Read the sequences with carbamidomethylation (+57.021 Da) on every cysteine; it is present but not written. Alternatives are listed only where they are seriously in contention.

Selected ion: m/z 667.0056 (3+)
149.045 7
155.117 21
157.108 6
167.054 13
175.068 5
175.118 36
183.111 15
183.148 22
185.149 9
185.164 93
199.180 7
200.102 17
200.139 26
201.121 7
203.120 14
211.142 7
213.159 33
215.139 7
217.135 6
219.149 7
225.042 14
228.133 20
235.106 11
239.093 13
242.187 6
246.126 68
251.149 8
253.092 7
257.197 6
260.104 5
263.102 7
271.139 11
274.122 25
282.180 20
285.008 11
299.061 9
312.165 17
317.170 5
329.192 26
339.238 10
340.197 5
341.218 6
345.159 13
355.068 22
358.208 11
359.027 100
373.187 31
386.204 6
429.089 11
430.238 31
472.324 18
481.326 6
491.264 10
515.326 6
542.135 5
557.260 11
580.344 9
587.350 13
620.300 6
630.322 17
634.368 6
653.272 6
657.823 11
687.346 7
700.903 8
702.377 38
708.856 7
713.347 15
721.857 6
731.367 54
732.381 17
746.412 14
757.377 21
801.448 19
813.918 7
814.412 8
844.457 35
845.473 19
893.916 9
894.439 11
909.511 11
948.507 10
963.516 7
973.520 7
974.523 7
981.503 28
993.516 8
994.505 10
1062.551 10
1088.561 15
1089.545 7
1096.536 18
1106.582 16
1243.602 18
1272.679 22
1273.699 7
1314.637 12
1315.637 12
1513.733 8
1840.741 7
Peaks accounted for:
- 157.108: y1-H2O
- 175.118: y1
- 185.164: a2
- 213.159: b2
- 271.139: y5-H2O++
- 312.165: y3-NH3
- 329.192: y3
- 345.159: int CIA
- 373.187: b3
- 430.238: y4
- 491.264: y9++
- 630.322: y6
- 657.823: y12++
- 713.347: y7-H2O
- 721.857: y13++
- 731.367: y7
- 757.377: y14++
- 813.918: y15++
- 814.412: y15++ M+1
- 844.457: y8
- 893.916: y16++
- 981.503: y9
- 1096.536: y10
- 1243.602: y11
- 1314.637: y12
- 1315.637: y12 M+1
- 1513.733: y14
Candidate: IVCIAQAFDHLTAETPGR
Estimated confidence: almost certain, 99%
Modifications: only the fixed ones
Elemental formula: C87H139N25O27S
Theoretical neutral mass: 1997.9993 Da
Share of listed intensity explained: 38%
Protein match: Putative Response regulator with HD domain (NITMOv2_1447, A0A0K2GAG8)
Residues: 309-326
Taxon: Nitrospira moscoviensis
Precursor neutral mass: 1997.995 Da
Order not shown by the fragments: I1-V2, A13-E14, P16-G17

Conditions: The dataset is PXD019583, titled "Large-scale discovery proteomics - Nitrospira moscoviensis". Sample species: Nitrospira moscoviensis. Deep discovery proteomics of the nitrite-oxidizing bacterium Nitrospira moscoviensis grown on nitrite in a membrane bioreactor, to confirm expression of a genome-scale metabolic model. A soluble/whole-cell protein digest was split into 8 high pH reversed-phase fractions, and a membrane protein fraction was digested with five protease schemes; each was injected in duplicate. Recorded for this sample: run type: fraction series; strain: M-1; genome: NZ_CP011801.1; material: cells; medium: NOB mineral salts medium with nitrite; setting: membrane bioreactor, steady state; extract: soluble protein fraction, high pH reversed-phase fractionated; fraction: high pH fraction 8. Digestion was done with trypsin. Spectra from Q Exactive.